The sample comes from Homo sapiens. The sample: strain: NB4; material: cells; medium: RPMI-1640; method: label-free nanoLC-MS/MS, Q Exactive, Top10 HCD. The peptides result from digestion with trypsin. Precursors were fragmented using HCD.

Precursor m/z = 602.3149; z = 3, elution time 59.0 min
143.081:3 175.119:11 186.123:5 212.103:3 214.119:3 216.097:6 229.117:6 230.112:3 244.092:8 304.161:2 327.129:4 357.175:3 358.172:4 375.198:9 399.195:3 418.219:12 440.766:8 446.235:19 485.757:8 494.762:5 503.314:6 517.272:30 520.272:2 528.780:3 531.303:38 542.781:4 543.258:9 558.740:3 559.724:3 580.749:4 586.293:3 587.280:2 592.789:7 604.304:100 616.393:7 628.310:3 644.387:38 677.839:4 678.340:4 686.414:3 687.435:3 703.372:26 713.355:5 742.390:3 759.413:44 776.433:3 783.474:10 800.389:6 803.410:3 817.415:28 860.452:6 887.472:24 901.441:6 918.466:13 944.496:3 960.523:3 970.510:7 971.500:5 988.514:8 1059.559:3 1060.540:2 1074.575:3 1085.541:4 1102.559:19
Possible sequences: {"RNFILDQTNVSAAAQ(deam)R": "99%"}
Modified residues: deamidation on Q15; Molecular formula: C76H125N25O26; Precursor mass error: +0.1 ppm; Matched intensity: 84%; Backbone bonds with an ion: 13 of 15; Protein: Heterogeneous nuclear ribonucleoprotein U (HNRNPU, Q00839); Neutral mass: 1803.923 Da
Peak annotations: 143.081 is int. AA, 175.119 is y1, 186.123 is int. NV-CO, 212.103 is int. QT-H2O, 214.119 is int. NV, 216.097 is int. TN, 229.117 is int. LD, 230.112 is int. QT, 244.092 is int. DQ, 304.161 is y2, 357.175 is int. LDQ, 358.172 is y3-NH3, 375.198 is y3, 418.219 is b3, 446.235 is y4, 485.757 is b8-H2O 2+, 494.762 is b8 2+, 517.272 is y5, 531.303 is b4, 542.781 is b9-H2O 2+, 586.293 is y6-H2O, 587.280 is y6-NH3, 604.304 is y6, 616.393 is a5, 644.387 is b5, 703.372 is y7, 742.390 is b6-NH3, 759.413 is b6, 800.389 is y8-NH3, 817.415 is y8, 887.472 is b7, 901.441 is y9-NH3, 918.466 is y9, 960.523 is a8, 970.510 is b8-H2O, 971.500 is b8-NH3, 988.514 is b8, 1074.575 is a9, 1085.541 is b9-NH3, 1102.559 is b9